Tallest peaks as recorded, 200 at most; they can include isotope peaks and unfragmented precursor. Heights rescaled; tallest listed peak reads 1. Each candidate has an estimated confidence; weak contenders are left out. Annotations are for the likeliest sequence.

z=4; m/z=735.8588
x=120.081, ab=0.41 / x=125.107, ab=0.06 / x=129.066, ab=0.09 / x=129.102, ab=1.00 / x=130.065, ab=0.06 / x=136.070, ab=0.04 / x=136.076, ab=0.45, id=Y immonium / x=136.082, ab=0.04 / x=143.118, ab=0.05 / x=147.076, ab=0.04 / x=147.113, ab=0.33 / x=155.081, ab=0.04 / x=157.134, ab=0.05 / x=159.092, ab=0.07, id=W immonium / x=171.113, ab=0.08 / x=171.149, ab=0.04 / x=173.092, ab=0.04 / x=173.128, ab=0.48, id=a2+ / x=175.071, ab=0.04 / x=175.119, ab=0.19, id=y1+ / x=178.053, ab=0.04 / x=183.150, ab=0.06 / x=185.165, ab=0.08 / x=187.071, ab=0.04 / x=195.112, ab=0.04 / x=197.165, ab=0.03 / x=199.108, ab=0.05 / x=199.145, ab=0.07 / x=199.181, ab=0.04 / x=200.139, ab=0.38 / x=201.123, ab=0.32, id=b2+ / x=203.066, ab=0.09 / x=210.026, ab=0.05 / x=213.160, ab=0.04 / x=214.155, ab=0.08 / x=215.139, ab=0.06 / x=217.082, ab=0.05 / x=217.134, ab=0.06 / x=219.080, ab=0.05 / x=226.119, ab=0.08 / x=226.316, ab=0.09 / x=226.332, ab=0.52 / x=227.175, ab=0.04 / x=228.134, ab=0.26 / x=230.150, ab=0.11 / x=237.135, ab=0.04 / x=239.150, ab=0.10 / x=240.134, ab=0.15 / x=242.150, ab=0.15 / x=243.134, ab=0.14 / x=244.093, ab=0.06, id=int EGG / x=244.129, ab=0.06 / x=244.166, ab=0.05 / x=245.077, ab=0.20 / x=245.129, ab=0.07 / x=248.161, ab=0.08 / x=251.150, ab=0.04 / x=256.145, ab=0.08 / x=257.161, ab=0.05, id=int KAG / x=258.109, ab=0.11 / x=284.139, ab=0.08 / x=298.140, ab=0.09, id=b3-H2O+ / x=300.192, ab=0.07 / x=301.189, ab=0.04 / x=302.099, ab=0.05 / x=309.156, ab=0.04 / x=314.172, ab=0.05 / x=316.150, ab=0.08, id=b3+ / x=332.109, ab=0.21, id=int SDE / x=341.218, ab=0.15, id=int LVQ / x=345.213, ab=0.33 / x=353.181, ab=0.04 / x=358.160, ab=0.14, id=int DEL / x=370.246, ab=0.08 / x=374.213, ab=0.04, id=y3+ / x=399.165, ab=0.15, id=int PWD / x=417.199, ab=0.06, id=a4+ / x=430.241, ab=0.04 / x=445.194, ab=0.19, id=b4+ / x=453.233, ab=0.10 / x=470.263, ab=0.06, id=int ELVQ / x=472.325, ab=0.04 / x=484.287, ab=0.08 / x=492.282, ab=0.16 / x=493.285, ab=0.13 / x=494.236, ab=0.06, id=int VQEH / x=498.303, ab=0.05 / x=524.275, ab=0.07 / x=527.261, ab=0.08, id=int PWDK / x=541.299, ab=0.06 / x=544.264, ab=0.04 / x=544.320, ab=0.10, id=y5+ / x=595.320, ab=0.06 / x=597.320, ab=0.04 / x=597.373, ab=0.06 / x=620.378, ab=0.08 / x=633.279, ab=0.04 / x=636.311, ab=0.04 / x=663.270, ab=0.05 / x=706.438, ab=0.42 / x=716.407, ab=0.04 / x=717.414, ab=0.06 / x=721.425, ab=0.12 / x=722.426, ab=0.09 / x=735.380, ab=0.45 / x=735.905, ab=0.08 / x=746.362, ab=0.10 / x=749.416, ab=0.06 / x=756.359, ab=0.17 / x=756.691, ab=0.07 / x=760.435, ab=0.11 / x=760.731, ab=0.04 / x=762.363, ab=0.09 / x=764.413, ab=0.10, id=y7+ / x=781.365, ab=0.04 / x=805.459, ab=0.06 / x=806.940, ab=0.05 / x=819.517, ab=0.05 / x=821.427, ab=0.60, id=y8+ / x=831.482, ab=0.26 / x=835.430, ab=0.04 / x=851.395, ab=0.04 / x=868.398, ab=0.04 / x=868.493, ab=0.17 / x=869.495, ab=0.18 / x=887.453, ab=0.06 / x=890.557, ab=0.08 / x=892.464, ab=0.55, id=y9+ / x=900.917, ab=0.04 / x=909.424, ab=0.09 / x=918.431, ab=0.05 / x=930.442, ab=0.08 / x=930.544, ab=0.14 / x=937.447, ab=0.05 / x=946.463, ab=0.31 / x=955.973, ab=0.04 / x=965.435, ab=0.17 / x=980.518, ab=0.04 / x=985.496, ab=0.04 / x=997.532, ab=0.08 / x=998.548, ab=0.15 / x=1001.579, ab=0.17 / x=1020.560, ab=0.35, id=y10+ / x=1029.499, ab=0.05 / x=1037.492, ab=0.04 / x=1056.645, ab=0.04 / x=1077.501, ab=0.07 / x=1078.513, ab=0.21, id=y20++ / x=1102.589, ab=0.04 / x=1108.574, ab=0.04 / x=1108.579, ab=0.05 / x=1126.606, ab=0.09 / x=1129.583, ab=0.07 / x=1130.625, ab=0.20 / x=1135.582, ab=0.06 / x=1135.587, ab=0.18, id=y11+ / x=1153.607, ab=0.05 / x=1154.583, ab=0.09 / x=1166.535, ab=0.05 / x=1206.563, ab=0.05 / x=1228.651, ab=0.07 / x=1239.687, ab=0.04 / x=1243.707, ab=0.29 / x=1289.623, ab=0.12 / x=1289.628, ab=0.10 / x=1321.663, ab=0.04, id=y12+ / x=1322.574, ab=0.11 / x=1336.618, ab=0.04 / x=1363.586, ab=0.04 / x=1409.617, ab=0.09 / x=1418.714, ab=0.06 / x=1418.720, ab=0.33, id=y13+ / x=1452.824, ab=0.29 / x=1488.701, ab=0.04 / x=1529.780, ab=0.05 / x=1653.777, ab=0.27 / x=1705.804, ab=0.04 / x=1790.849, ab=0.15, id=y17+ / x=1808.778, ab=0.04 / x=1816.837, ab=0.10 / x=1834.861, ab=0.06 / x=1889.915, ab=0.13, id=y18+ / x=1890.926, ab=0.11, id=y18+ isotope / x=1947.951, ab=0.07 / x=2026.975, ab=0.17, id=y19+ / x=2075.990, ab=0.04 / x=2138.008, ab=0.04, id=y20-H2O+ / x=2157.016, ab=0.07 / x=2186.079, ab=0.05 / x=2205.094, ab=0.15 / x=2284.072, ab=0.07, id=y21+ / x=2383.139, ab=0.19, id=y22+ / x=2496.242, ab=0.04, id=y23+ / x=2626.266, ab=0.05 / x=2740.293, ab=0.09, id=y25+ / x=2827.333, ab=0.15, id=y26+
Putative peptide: LSDELVQEHVEGGEPWDKAGGYGLQAR - 0.99
Mods: none; Chemical formula: C128H194N36O44; Bond coverage: 20 of 26; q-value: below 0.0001; From protein: Acetylserotonin O-methyltransferase-like (Asmtl, A0A8I6AKB0); Location: 192-218; Stretches of unproven order: E11-E14, G21-Y22, G23-L24, Q25-A26

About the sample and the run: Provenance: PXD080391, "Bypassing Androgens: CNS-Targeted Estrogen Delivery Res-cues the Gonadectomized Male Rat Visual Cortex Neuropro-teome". Source species: Rattus norvegicus. The sample: strain: Brown Norway; material: visual cortex. Protease: trypsin. MS used: Orbitrap Exploris 480.